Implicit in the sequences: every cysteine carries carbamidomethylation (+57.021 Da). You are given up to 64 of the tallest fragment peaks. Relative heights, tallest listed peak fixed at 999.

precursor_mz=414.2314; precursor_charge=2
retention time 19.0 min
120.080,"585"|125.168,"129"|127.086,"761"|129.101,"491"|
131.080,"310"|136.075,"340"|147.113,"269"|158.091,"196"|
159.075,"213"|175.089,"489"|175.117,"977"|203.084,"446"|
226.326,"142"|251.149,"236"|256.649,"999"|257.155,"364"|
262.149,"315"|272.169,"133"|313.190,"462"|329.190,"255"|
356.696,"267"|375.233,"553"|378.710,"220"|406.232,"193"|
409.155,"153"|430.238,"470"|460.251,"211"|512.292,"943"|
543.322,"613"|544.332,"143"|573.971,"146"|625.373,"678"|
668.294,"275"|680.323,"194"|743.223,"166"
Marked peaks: y1-NH3 at 158.091, a2 at 175.089, y1 at 175.117, b2 at 203.084, internal IH at 251.149, y4 2+ at 256.649, y2 at 262.149, y5 2+ at 313.190, y3 at 375.233, y6 2+ at 378.710, y4 at 512.292, y5 at 625.373
Peptide: AMIHLSR, probability 0.98
Modified residues: none; Molecular formula: C35H62N12O9S; Error: -0.1 ppm; Share of listed intensity explained: 49%; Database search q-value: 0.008; Protein match: Bromodomain and PHD finger-containing protein 3 (BRPF3, Q9ULD4); Protein positions: 1186-1192; Organism: Homo sapiens; Neutral mass: 826.448 Da; Order taken from the database: none

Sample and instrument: Proteolysis: trypsin. Instrument: Orbitrap Exploris 480 (fragmentation by HCD).